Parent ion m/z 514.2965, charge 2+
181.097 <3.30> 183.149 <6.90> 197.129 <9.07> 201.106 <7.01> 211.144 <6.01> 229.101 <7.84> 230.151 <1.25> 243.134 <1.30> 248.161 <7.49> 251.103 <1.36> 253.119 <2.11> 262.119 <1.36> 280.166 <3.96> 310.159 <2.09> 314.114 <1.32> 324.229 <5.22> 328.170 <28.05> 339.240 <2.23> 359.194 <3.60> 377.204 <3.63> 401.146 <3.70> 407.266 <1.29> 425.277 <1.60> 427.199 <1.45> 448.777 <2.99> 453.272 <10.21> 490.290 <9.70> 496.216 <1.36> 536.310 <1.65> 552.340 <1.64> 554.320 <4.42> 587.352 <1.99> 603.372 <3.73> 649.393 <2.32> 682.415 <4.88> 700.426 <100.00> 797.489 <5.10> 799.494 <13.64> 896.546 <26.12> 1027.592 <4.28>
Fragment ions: {"int(PI-CO)": 183.149, "int(PV)": 197.129, "a2": 201.106, "int(PI)": 211.144, "b2": 229.101, "y2-H2O": 230.151, "int(LE)": 243.134, "y2": 248.161, "b3-H2O": 310.159, "int(PIL)": 324.229, "b3": 328.170, "y3-H2O": 359.194, "y3": 377.204, "int(PVPI)": 407.266, "y8^2": 448.777, "int(PILE)": 453.272, "y4": 490.290, "int(PILET)": 554.320, "y5": 603.372, "int(PVPILE)": 649.393, "y6-H2O": 682.415, "y6": 700.426, "y7": 799.494, "y8": 896.546, "precursor": 1027.592}
Candidate sequences:
1. MPVPILETK: almost certain
Modifications: none
Calculated mass: 1026.5784 Da
Precursor mass error: +0.1 ppm
Matched intensity: 89%
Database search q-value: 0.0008
Protein match: Acetyl-CoA carboxylase (ACC1, Q00955)
Organism: Saccharomyces cerevisiae
Precursor neutral mass: 1026.578 Da
Termini: one end was not made by the enzyme
Order taken from the database: T8-K9

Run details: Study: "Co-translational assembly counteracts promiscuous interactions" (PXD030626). The sample was obtained from Saccharomyces cerevisiae. Sample details: material: affinity pull-down eluate. The protease used was trypsin. Instrument of acquisition: Orbitrap Fusion Lumos. Fragments with a clear isotope pattern were recalculated as singly charged ions.